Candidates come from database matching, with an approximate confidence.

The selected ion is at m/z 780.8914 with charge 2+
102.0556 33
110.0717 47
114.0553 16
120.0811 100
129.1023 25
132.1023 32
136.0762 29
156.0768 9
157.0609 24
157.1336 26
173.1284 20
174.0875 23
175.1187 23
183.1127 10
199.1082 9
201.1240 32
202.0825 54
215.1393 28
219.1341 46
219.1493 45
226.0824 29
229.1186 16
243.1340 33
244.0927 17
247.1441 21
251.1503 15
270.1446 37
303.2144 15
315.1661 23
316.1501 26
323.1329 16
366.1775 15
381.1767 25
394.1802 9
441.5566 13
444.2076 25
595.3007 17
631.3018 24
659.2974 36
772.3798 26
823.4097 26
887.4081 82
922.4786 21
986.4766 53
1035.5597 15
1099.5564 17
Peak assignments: imm(F) = 120.08 | b7 = 887.41 | NS internal = 202.08 | b8 = 986.48 | imm(H) = 110.07 | y2 = 219.13 | a2 = 219.15 | b5 = 659.30 | LE internal = 243.13 | imm(E) = 102.06 | y1 = 132.10 | y2-H2O = 201.12 | EN-H2O internal = 226.08 | LE-CO internal = 215.14 | b7-CH4SO = 823.41 | b6 = 772.38 | y3-NH3 = 316.15 | b7 2+ = 444.21 | a5 = 631.30 | NS-CO internal = 174.09 | y3-H2O = 315.17 | b8-CH4SO = 922.48 | b2 = 247.14 | b5-CH4SO = 595.30 | b9 = 1099.56 | EN internal = 244.09 | ID internal = 229.12 | b9-CH4SO = 1035.56 | HID internal = 366.18 | HI internal = 251.15 | b3 = 394.18
Interpretation: VFM(ox)QHIDVLENSL [99%]
Modifications: oxidation on M3
Theoretical neutral mass: 1559.7654 Da
Mass error: +1.8 ppm
Bonds covered: 9 of 12
Order taken from the database: V1-F2, Q4-H5, E10-N11

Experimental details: The analysed material came from Rattus norvegicus. Conditions of this sample: method: nanoLC-MS/MS, data-dependent acquisition, label-free. The protease here was trypsin.